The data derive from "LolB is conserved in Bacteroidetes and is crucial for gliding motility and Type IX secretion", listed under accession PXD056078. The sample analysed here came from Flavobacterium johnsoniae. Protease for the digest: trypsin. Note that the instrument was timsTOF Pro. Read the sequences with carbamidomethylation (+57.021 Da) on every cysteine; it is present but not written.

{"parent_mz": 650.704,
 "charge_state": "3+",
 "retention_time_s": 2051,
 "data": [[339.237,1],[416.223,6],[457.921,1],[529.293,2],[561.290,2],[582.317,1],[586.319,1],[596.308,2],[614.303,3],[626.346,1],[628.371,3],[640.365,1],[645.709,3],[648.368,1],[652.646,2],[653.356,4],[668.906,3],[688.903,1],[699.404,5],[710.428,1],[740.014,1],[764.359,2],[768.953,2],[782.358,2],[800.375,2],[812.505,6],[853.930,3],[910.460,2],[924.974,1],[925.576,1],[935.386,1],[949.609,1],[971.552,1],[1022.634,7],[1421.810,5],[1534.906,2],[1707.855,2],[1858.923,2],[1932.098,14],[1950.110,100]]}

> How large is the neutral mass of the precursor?
From (m/z − 1.00728) × 3 we get 1949.090 Da.

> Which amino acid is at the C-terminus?
Arginine [R].

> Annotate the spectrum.
416.223 y_4 | 628.371 y_6 | 699.404 y_7 | 812.505 y_8 | 925.576 y_9 | 1022.634 y_10 | 668.906 y_13^2 | 614.303 b_5 | 800.375 b_7 | 626.346 b_11^2 | 1421.810 b_13 | 1534.906 b_14 | 596.308 b_5-H2O | 782.358 b_7-H2O | 910.460 b_8-H2O | 561.290 b_10-NH3^2 | 653.356 b_12-NH3^2 | 586.319 a_5 | 339.237 int(KPI)

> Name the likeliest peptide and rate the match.
EENKLGEKPIIAVLPGSR
Match probability: 99%